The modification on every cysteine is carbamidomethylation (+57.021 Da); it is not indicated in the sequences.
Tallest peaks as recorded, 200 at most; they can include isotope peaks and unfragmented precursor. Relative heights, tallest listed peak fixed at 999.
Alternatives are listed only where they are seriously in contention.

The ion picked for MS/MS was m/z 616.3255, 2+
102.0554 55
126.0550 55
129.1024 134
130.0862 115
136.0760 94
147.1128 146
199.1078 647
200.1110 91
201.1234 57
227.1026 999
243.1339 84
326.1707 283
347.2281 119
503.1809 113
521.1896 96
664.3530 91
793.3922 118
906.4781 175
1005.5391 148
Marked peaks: 102.06 Imm-E; 129.10 y1-18; 130.09 y1-17; 147.11 y1; 199.11 a2; 200.11 a2 M+1; 201.12 internal-SI; 227.10 b2; 243.13 internal-LE; 326.17 b3; 347.23 y3; 664.35 y6; 793.39 y7; 906.48 y8; 1005.54 y9
Interpretation: PEVLESTESIK - very strong
Theoretical neutral mass: 1230.6343 Da
Error: +1.7 ppm
Matched intensity: 90%
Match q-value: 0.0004
Observed mass: 1230.636 Da

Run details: The material is from Rattus norvegicus. Conditions of this sample: method: nanoLC-MS/MS, data-dependent acquisition, label-free. The protease here was trypsin.